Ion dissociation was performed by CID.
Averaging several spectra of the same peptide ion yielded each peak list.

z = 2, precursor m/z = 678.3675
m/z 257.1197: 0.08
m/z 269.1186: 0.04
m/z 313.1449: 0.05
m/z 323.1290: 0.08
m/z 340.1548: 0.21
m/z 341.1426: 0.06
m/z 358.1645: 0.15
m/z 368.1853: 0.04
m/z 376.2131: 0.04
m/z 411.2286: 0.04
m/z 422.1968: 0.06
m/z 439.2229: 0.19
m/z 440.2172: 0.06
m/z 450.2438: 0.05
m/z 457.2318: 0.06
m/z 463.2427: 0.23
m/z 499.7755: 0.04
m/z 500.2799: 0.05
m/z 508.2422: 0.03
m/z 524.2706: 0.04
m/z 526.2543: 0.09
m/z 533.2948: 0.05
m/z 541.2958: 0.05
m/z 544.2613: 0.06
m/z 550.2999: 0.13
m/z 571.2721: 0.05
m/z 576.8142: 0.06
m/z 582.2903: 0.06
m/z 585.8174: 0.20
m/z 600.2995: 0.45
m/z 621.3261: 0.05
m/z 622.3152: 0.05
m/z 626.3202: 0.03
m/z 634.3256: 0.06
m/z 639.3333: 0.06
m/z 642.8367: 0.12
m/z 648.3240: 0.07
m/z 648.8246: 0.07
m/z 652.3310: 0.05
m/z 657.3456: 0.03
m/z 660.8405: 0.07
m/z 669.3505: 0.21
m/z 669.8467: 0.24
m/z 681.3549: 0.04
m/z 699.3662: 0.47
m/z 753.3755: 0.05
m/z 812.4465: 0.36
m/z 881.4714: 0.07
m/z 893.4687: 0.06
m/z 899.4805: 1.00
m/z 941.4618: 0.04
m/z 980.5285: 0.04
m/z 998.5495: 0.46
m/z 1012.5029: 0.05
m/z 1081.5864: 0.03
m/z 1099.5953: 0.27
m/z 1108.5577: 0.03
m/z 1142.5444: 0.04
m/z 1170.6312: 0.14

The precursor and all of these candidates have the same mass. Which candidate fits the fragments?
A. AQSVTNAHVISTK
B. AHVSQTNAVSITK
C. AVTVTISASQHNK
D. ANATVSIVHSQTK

D fits best. Matched b and y ions by option: 2 for A, 2 for B, 2 for C and 21 for D.

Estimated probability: 99%
Matched peaks: y3 at 376.2131 | y4 at 463.2427 | y5 at 600.2995 | y6 at 699.3662 | y7 at 812.4465 | y8 at 899.4805 | y8^2+ at 450.2438 | y9 at 998.5495 | y9^2+ at 499.7755 | y10 at 1099.5953 | y10^2+ at 550.2999 | y11 at 1170.6312 | y11^2+ at 585.8174 | y12^2+ at 642.8367 | b3 at 257.1197 | b4 at 358.1645 | b5 at 457.2318 | b6 at 544.2613 | b7 at 657.3456 | b9 at 893.4687 | b11 at 1108.5577 | y5-H2O at 582.2903 | y6-H2O at 681.3549 | y8-H2O at 881.4714 | y10-H2O at 1081.5864 | y10-H2O^2+ at 541.2958 | y11-H2O^2+ at 576.8142 | y12-NH3^2+ at 634.3256 | b4-H2O at 340.1548 | b4-NH3 at 341.1426 | b5-H2O at 439.2229 | b6-H2O at 526.2543 | b7-H2O at 639.3333 | parent-H2O^2+ at 669.3505 | parent-NH3^2+ at 669.8467 | y9^2+ M+1 at 500.2799